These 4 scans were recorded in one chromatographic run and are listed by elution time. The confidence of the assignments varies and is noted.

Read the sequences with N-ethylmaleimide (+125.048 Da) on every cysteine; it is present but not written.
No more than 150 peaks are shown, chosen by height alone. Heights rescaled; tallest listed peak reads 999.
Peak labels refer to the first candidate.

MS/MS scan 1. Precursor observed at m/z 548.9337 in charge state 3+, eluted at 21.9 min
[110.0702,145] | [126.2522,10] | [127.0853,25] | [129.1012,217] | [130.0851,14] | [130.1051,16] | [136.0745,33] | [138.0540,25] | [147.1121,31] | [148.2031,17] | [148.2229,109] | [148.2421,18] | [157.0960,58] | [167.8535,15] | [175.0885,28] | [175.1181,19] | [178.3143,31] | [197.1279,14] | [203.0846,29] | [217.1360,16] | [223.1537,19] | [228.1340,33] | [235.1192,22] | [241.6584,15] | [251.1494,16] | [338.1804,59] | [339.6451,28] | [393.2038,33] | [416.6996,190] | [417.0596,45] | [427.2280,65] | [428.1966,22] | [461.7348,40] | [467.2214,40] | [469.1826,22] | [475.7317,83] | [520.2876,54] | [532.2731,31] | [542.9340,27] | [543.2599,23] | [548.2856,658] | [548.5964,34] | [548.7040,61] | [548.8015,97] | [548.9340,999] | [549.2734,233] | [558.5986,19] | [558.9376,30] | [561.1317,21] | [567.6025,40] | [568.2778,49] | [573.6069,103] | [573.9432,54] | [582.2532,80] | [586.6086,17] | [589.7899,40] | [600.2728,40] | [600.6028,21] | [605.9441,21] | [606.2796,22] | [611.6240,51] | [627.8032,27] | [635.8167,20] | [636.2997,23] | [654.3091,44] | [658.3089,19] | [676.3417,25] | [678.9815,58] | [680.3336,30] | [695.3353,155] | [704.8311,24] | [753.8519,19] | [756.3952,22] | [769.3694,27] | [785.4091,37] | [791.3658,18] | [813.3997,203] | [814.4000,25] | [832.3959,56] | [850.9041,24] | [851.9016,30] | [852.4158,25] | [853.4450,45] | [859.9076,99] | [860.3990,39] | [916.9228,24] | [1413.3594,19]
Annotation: 175.1181 y1 +R, 338.1804 y2 +Y, 467.2214 y3 +E, 582.2532 y4 +D, 695.3353 y5 +L, 832.3959 y6 +H, 416.6996 y6++, 627.8032 y10++, 676.3417 b6, 813.3997 b7 +H, 475.7317 b8++ +H, 532.2731 b9++ +L, 589.7899 b10++ +D, 654.3091 b11++ +E, 785.4091 a7, 542.9340 prec-H2O+++, 543.2599 prec-NH3+++, 548.9340 prec+++, 110.0702 immonium H, 136.0745 immonium Y, 549.2734 prec+++ M+1, 814.4000 b7 M+1
Best match: YARPSTHHLDEYR
Estimated confidence: 99%
Calculated monoisotopic mass: 1643.7805 Da
Bond coverage: 8 of 12

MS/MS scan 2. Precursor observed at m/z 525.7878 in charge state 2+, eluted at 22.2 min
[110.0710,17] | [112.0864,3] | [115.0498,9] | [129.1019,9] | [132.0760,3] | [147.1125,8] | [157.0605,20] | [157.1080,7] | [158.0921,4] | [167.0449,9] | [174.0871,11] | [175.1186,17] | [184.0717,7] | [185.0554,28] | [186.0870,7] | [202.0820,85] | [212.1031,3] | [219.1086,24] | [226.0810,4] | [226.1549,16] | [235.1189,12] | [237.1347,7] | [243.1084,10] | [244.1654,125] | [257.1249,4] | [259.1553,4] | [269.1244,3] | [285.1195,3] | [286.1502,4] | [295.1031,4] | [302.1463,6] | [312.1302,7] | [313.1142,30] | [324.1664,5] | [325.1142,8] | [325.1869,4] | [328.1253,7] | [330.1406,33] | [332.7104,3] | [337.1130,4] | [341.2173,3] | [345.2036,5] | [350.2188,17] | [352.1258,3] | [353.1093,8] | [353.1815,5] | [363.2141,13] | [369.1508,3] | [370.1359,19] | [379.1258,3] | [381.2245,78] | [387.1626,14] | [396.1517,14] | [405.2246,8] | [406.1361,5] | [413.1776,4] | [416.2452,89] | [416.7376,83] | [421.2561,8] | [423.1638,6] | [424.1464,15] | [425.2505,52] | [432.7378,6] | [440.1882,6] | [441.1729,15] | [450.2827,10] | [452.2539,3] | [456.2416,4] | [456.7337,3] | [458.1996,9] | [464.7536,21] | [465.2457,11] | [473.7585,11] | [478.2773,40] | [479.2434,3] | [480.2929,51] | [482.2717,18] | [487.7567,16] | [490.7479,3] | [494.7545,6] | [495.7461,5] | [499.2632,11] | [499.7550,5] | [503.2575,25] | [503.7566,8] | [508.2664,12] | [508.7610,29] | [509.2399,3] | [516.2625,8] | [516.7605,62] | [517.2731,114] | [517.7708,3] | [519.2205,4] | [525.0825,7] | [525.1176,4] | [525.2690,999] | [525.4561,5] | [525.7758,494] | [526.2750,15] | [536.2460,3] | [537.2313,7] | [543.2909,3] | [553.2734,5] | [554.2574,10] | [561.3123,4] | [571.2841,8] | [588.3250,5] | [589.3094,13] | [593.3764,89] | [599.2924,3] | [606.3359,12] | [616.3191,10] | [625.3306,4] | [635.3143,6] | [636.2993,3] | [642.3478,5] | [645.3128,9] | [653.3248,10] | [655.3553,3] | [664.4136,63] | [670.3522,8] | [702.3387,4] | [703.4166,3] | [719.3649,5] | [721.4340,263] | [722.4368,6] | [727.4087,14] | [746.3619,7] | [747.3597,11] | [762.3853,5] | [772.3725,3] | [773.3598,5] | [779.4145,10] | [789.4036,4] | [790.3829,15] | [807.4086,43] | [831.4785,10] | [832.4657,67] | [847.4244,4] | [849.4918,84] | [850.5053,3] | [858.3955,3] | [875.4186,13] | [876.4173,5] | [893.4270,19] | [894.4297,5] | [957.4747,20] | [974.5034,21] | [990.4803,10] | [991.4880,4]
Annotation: 147.1125 y1 +K, 244.1654 y2 +P, 381.2245 y3 +H, 480.2929 y4 +V, 593.3764 y5 +L, 664.4136 y6 +A, 332.7104 y6++, 721.4340 y7 +G, 849.4918 y8 +Q, 425.2505 y8++, 482.2717 y9++ +N, 202.0820 b2 +SN, 330.1406 b3 +Q, 387.1626 b4 +G, 458.1996 b5 +A, 571.2841 b6 +L, 670.3522 b7 +V, 807.4086 b8 +H, 129.1019 y1-H2O, 226.1549 y2-H2O, 363.2141 y3-H2O, 832.4657 y8-NH3, 416.7376 y8-NH3++, 473.7585 y9-NH3++, 184.0717 b2-H2O, 185.0554 b2-NH3, 312.1302 b3-H2O, 313.1142 b3-NH3, 369.1508 b4-H2O, 370.1359 b4-NH3, 440.1882 b5-H2O, 441.1729 b5-NH3, 553.2734 b6-H2O, 554.2574 b6-NH3, 653.3248 b7-NH3, 789.4036 b8-H2O, 790.3829 b8-NH3, 174.0871 a2, 302.1463 a3, 543.2909 a6, 779.4145 a8, 517.2731 prec-NH3++, 158.0921 internal-QG-CO, 186.0870 internal-QG, 235.1189 internal-HP, 237.1347 internal-VH, 243.1084 internal-NQ, 257.1249 internal-QGA, 341.2173 internal-GALV, 350.2188 internal-LVH, 421.2561 internal-ALVH, 110.0710 immonium H, 517.7708 prec-NH3++ M+1, 722.4368 y7 M+1
Best match: SNQGALVHPK
Estimated confidence: 99%
Calculated monoisotopic mass: 1049.5618 Da
Bond coverage: 9 of 9

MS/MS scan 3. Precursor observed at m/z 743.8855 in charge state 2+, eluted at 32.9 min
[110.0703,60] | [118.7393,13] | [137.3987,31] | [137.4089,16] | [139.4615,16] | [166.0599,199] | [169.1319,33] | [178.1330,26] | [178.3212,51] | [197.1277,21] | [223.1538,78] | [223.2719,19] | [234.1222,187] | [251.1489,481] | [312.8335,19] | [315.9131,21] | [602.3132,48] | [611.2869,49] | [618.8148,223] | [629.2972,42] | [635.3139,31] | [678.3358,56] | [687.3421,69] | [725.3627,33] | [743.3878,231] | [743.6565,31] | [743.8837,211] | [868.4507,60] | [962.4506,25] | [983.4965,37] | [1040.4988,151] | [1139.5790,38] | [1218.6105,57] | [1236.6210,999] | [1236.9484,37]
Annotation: 602.3132 y5, 868.4507 y7 +LH[+15.9949], 1040.4988 y9 +GD, 1236.6210 y11 +PV, 618.8148 y11++, 687.3421 y12++ +H, 251.1489 b2 +IH, 1218.6105 y11-H2O, 678.3358 y12-H2O++, 223.1538 a2, 743.8837 prec++, 169.1319 internal-PV-CO, 197.1277 internal-PV, 635.3139 internal-PVGDLH[+15.9949], 110.0703 immonium H
Best match: IHPVGDLH[+15.9949]PTEQK
Estimated confidence: 70%

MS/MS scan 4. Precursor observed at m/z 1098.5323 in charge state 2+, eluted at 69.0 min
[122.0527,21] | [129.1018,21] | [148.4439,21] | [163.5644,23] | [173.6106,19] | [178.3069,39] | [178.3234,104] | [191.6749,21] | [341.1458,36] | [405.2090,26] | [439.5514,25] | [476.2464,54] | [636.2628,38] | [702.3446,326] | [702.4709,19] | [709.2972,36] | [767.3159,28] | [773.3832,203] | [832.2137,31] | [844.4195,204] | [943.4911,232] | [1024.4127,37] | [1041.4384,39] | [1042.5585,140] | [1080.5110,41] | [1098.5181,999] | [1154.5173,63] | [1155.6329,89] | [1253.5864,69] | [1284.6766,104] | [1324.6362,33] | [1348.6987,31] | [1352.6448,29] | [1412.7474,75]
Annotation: 405.2090 y4, 476.2464 y5 +A, 702.3446 y7 +PE, 773.3832 y8 +A, 844.4195 y9 +A, 943.4911 y10 +V, 1042.5585 y11 +V, 1155.6329 y12 +L, 1284.6766 y13 +E, 1412.7474 y14 +Q, 1041.4384 b10, 1154.5173 b11 +L, 1253.5864 b12 +V, 1352.6448 b13 +V, 129.1018 y1-H2O, 636.2628 b7-NH3, 767.3159 b8-NH3, 1024.4127 b10-NH3
Best match: VAD[-18.0106]DGVNMQELVVAAPEAGSNK
Estimated confidence: 20%
Runners-up: VADD[-18.0106]GVNMQELVVAAPEAGSNK 20%
Localization is not certain.

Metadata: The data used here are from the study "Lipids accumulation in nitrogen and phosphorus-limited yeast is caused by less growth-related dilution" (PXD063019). The study's record names Yarrowia lipolytica and Rhodotorula toruloides. The sample: strain: IFO0880; material: cells; method: label-free data-dependent acquisition, Orbitrap Fusion Lumos. Digestion: trypsin. Fragmentation: HCD.